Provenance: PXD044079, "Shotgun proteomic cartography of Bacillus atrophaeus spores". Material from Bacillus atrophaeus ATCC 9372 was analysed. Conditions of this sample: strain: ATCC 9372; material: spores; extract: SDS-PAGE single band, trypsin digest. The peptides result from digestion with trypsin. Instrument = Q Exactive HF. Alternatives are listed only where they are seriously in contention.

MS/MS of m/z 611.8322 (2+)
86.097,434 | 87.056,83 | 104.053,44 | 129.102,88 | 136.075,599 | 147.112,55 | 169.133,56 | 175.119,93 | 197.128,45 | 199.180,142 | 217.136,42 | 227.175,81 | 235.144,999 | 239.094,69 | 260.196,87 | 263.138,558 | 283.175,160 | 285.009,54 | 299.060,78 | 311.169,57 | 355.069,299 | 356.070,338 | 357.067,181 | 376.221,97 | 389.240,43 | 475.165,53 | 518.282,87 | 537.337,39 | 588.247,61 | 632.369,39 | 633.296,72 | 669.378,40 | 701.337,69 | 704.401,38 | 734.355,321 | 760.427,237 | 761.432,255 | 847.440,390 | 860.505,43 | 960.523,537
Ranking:
1) YVILTDEELK (prob. 0.99)
Modifications: none | Monoisotopic mass: 1221.6493 Da | Precursor mass error: +0.5 ppm | Explained intensity: 65% | Protein match: Non-homologous end joining protein Ku (ku, A0ABN3Z7J4) | Position in protein: 71-80 | Taxon: Bacillus atrophaeus | Observed mass: 1221.650 Da
Peak labels: 86.097 imm L/I, 129.102 y1-H2O+, 136.075 imm Y, 147.112 y1+, 199.180 int IL-CO, 227.175 int IL, 235.144 a2+, 260.196 y2+, 263.138 b2+, 376.221 b3+, 389.240 y3+, 475.165 int TDEE, 518.282 y4+, 734.355 y6+, 847.440 y7+, 960.523 y8+